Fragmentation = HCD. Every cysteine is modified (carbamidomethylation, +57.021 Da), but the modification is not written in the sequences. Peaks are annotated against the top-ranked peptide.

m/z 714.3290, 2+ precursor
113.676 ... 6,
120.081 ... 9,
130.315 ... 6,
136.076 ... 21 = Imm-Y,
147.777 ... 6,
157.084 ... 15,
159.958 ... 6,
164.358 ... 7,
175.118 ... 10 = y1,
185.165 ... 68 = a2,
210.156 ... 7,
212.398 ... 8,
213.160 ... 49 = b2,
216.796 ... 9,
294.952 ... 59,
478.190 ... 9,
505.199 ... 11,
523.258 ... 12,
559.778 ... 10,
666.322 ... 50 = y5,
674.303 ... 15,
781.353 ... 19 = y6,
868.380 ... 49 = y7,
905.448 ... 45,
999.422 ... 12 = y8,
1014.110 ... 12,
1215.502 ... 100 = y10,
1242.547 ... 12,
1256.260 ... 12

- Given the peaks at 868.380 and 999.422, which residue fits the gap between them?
  Taking the difference yields 131.042, in agreement with methionine (M), residue mass 131.040.

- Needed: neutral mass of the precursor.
  M = (m/z − 1.00728) × 2 = 1426.643 Da.

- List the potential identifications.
  LVTDMSDAEQYR (99%)

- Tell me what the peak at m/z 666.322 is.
  m/z: 666.322 | Ion: y5 | Description: the last 5 residues (AEQYR), charge 1+